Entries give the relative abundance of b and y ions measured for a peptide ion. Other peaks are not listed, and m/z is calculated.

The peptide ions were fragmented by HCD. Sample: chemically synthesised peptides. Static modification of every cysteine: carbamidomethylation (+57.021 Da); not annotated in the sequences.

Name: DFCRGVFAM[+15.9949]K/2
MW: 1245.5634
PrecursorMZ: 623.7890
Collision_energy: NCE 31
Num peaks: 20
147.113 44 y_1
263.103 6 b_2
294.148 36 y_2
365.185 19 y_3
368.166 5 b_6^2+
423.133 3 b_3
441.700 13 b_7^2+
477.219 19 b_8^2+
492.741 5 y_8^2+
512.254 17 y_4
550.736 1 b_9^2+
566.276 34 y_9^2+
579.234 10 b_4
636.256 6 b_5
668.344 5 y_6
735.324 49 b_6
882.393 57 b_7
953.430 100 b_8
984.475 5 y_8
1100.465 20 b_9

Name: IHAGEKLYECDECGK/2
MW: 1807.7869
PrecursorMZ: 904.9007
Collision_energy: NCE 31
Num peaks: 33
147.113 6 y_1
204.134 21 y_2
251.150 100 b_2
322.187 45 b_3
364.165 41 y_3
379.209 7 b_4
493.208 22 y_4
508.251 24 b_5
608.234 11 y_5
636.346 17 b_6
651.279 4 y_10^2+
658.801 3 b_11^2+
723.322 4 b_12^2+
744.311 3 y_12^2+
749.430 12 b_7
768.265 27 y_6
779.829 48 y_13^2+
803.337 6 b_13^2+
831.848 5 b_14^2+
848.359 99 y_14^2+
897.308 26 y_7
912.494 15 b_8
1041.536 13 b_9
1060.371 46 y_8
1173.455 35 y_9
1201.567 3 b_10
1301.550 24 y_10
1316.594 14 b_11
1430.593 10 y_11
1445.637 14 b_12
1487.614 35 y_12
1558.651 64 y_13
1605.667 6 b_13

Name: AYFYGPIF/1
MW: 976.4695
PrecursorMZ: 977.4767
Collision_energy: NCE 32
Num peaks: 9
235.108 100 b_2
279.170 26 y_2
376.223 100 y_3
382.176 65 b_3
433.245 51 y_4
596.308 14 y_5
602.261 5 b_5
699.314 7 b_6
743.376 5 y_6

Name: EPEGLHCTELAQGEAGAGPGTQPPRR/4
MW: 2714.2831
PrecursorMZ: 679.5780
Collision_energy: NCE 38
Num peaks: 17
175.119 34 y_1
227.103 4 b_2
332.158 4 b_6^2+
454.757 22 y_8^2+
483.267 41 y_9^2+
518.786 21 y_10^2+
525.326 15 y_4
547.297 73 y_11^2+
582.815 87 y_12^2+
647.337 27 y_13^2+
675.847 100 y_14^2+
739.877 27 y_15^2+
775.395 21 y_16^2+
831.937 5 y_17^2+
965.528 6 y_9
1053.431 6 b_9
1237.552 6 b_11

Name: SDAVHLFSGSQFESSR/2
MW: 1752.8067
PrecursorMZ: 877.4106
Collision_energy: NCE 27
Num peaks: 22
175.119 8 y_1
203.066 3 b_2
274.103 21 b_3
349.183 8 y_3
373.172 4 b_4
510.231 52 b_5
623.315 62 b_6
625.294 5 y_5
691.328 87 y_12^2+
740.863 8 y_13^2+
770.383 20 b_7
776.381 27 y_14^2+
840.385 6 y_7
857.415 9 b_8
897.406 26 y_8
914.437 4 b_9
984.438 52 y_9
1131.506 100 y_10
1244.591 53 y_11
1381.650 31 y_12
1405.638 5 b_13
1579.702 3 b_15

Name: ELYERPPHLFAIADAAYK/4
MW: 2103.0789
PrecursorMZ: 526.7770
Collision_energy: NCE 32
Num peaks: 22
147.113 29 y_1
226.629 4 y_4^2+
243.134 8 b_2
284.142 4 y_5^2+
310.176 67 y_2
319.661 6 y_6^2+
381.213 50 y_3
452.250 73 y_4
511.756 38 b_8^2+
567.277 100 y_5
568.298 52 b_9^2+
621.325 10 y_16^3+
638.314 100 y_6
641.833 33 b_10^2+
677.351 60 b_11^2+
691.341 4 b_5
733.893 4 b_12^2+
751.398 10 y_7
822.436 10 y_8
826.925 2 b_14^2+
969.504 6 y_9
1022.505 4 b_8

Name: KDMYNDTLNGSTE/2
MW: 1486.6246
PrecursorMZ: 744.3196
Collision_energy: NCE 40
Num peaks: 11
148.060 94 y_1
244.129 24 b_2
249.108 100 y_2
375.170 19 b_3
434.679 3 b_7^2+
538.233 16 b_4
652.276 9 b_5
767.303 23 b_6
868.351 17 b_7
981.435 7 b_8
1095.478 4 b_9

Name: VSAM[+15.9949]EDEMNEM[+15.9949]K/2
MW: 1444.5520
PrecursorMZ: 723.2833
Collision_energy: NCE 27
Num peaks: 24
147.113 24 y_1
187.108 51 b_2
258.145 56 b_3
294.148 61 y_2
405.180 41 b_4
423.191 21 y_3
534.223 7 b_5
537.234 52 y_4
594.714 90 y_9^2+
630.233 85 y_10^2+
649.250 8 b_6
668.274 35 y_5
673.749 58 y_11^2+
778.292 6 b_7
797.317 32 y_6
909.333 6 b_8
912.344 62 y_7
1023.376 20 b_9
1041.386 100 y_8
1152.418 11 b_10
1188.422 94 y_9
1259.459 65 y_10
1299.454 4 b_11
1346.491 39 y_11